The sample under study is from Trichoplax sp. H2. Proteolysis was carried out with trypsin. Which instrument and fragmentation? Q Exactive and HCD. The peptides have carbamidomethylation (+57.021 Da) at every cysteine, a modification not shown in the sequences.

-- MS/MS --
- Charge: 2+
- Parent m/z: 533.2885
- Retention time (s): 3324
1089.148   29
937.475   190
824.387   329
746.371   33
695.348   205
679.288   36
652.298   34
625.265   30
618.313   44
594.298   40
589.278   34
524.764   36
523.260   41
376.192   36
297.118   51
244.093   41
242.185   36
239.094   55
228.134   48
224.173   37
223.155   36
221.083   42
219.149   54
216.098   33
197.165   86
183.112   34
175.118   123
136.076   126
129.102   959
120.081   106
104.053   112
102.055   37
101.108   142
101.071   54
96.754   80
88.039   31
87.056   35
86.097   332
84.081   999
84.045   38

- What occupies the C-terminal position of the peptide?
  Arginine [R].

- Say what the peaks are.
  {"y1": 175.12, "y3": 376.19, "y4": 523.26, "y5": 594.30, "y6": 695.35, "y7": 824.39, "y8": 937.48, "b2": 242.19, "b2-18": 224.17, "a1": 101.11, "imm E-18": 84.05, "imm K-17": 84.08, "imm L/I": 86.10, "imm N": 87.06, "imm E": 102.06, "imm F": 120.08}

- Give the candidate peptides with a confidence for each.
  KLETAFNSR
Confidence: 99%

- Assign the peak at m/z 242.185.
  mz=242.185; ion=b2; description=the first 2 residues (KL), charge 1+

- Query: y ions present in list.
  y1, y3, y4, y5, y6, y7 and y8.

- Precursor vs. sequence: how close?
  The calculated value is m/z 533.2880, and the resulting error is +0.9 ppm.